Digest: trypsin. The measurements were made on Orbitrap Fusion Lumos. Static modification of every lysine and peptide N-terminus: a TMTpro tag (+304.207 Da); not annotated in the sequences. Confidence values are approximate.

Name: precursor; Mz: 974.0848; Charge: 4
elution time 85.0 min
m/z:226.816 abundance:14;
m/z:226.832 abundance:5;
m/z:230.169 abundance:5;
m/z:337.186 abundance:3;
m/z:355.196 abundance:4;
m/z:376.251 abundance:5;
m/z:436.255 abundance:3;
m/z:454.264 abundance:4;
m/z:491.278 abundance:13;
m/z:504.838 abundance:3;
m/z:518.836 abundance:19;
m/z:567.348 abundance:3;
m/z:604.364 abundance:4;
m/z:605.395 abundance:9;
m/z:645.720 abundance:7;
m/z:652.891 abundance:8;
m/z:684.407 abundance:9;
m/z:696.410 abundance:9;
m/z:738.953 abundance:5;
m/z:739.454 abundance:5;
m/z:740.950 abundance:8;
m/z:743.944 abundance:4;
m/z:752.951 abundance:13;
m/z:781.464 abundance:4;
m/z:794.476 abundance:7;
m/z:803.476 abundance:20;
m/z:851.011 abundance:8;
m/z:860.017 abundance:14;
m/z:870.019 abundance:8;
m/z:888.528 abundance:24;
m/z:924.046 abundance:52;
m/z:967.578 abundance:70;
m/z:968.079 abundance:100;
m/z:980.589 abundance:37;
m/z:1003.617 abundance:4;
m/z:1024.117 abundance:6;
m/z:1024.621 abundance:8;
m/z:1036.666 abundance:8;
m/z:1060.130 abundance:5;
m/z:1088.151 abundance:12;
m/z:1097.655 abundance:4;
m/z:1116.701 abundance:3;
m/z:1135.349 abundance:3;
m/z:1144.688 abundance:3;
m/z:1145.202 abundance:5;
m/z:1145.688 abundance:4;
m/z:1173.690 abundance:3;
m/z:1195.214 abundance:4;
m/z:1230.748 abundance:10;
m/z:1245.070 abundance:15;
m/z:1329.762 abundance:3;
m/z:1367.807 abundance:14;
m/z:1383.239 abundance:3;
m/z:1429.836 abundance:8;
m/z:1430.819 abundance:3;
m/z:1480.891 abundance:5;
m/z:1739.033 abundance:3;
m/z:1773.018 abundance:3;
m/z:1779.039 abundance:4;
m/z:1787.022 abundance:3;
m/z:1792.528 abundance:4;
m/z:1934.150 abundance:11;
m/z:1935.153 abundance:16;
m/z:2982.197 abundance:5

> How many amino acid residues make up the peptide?
Number of residues: 29.

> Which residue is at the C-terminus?
That is lysine (K).

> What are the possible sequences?
- ADIKPGNSLTLGAIPVGTVIHNIELRPGK (99%)

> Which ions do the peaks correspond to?
605.395 [y3], 1003.617 [y6], 1116.701 [y7], 1230.748 [y8], 1367.807 [y9], 684.407 [y9^2], 1480.891 [y10], 740.950 [y10^2], 1934.150 [y15], 967.578 [y15^2], 1024.117 [y16^2], 1088.151 [y18^2], 1144.688 [y19^2], 1195.214 [y20^2], 376.251 [b1], 491.278 [b2], 604.364 [b3], 1036.666 [b4], 518.836 [b4^2], 652.891 [b7^2], 696.410 [b8^2], 752.951 [b9^2], 803.476 [b10^2], 860.017 [b11^2], 888.528 [b12^2], 924.046 [b13^2], 980.589 [b14^2], 743.944 [b9-H2O^2], 794.476 [b10-H2O^2], 851.011 [b11-H2O^2], 355.196 [internal-PVGT], 454.264 [internal-PVGTV], 567.348 [internal-PVGTVI], 968.079 [y15^2 13C], 1024.621 [y16^2 13C], 1935.153 [y15 13C]

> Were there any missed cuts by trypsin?
There are none.